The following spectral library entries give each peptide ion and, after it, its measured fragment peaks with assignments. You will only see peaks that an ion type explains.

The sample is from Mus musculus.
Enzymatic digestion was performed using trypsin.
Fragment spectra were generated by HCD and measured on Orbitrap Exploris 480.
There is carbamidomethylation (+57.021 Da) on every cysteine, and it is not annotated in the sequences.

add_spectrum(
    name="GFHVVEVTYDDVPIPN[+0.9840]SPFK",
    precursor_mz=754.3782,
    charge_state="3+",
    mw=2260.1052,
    peaks=[
    (136.076,2793,"immonium Y"),
    (183.149,3555,"int PI-CO"),
    (201.123,282,"int VT"),
    (211.144,1718,"int PI"),
    (237.122,577,"int TY-CO"),
    (265.118,425,"int TY"),
    (279.098,492,"int YD"),
    (300.120,485,"int PN[+0.9840]S"),
    (342.156,848,"b3"),
    (345.677,1152,"y6++"),
    (380.147,386,"int TYD"),
    (391.234,1257,"y3"),
    (394.124,1448,"int YDD"),
    (441.225,1234,"b4"),
    (450.746,585,"y8++"),
    (478.266,2145,"y4"),
    (495.172,914,"int TYDD"),
    (507.758,325,"b9-H2O++"),
    (540.293,1317,"b5"),
    (593.290,494,"y5"),
    (631.789,471,"b11++"),
    (669.336,1737,"b6"),
    (672.334,814,"y6-H2O"),
    (690.347,10000,"y6"),
    (740.413,350,"a7"),
    (768.405,2937,"b7"),
    (803.430,364,"y7"),
    (851.441,1342,"b8-H2O"),
    (869.451,1821,"b8"),
    (882.471,308,"y8-H2O"),
    (900.484,7271,"y8"),
    (1014.500,538,"b9-H2O"),
    (1262.570,3123,"b11"),
    (1361.639,1385,"b12")
]
)
Confidence: 0.99

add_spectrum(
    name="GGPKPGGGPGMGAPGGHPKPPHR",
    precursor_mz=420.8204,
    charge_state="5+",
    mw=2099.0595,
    peaks=[
    (110.071,1553,"immonium H"),
    (115.050,628,"b2"),
    (155.081,786,"int GP"),
    (161.074,1009,"int GM-CO"),
    (175.119,636,"y1"),
    (189.070,901,"int GM"),
    (212.103,508,"b3"),
    (226.155,1954,"int PK"),
    (246.090,914,"int GMG"),
    (253.644,1062,"y4++"),
    (269.125,464,"int PGGG"),
    (343.145,435,"int GPGM"),
    (349.162,1689,"int PGGH"),
    (360.534,5059,"y10+++"),
    (366.221,844,"y6++"),
    (381.699,707,"b10++"),
    (409.228,611,"y3"),
    (414.184,639,"int PGMGA"),
    (423.199,391,"int PGGGPG"),
    (463.259,455,"y8++"),
    (491.770,1912,"y9++"),
    (494.271,1329,"b6"),
    (506.284,3596,"y4"),
    (531.781,381,"y10-NH3++"),
    (540.296,10000,"y10++"),
    (551.298,1033,"b7"),
    (574.308,540,"int PGGHPK"),
    (575.817,554,"y11++"),
    (604.327,3848,"y12++"),
    (608.317,4758,"b8"),
    (731.431,3584,"y6"),
    (762.387,1787,"b10")
]
)
Confidence: 0.99

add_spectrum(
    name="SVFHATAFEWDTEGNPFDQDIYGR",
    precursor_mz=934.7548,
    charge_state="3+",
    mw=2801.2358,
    peaks=[
    (120.081,1000,"immonium F"),
    (159.092,2847,"immonium W"),
    (217.134,1083,"int PF-CO"),
    (231.098,645,"int TE"),
    (232.141,2168,"y2"),
    (245.129,518,"int PF"),
    (302.114,666,"int WD"),
    (360.157,765,"int PFD"),
    (395.204,2693,"y3"),
    (471.238,611,"b4"),
    (508.289,1158,"y4"),
    (542.273,974,"b5"),
    (555.766,5488,"y9++"),
    (603.242,822,"int PFDQD"),
    (623.316,1310,"y5"),
    (643.327,915,"b6"),
    (696.348,908,"b7-H2O"),
    (696.815,586,"b12++"),
    (714.359,1464,"b7"),
    (734.348,476,"y6-NH3"),
    (751.375,1923,"y6"),
    (861.427,1985,"b8"),
    (866.402,3350,"y7"),
    (990.469,4797,"b9"),
    (1013.471,1921,"y8"),
    (1110.524,10000,"y9"),
    (1176.550,1296,"b10"),
    (1224.567,912,"y10"),
    (1281.589,2495,"y11"),
    (1291.577,1666,"b11"),
    (1392.629,649,"b12"),
    (1410.635,637,"y12"),
    (1521.669,516,"b13"),
    (1578.689,588,"b14"),
    (1692.743,1390,"b15")
]
)
Confidence: 0.99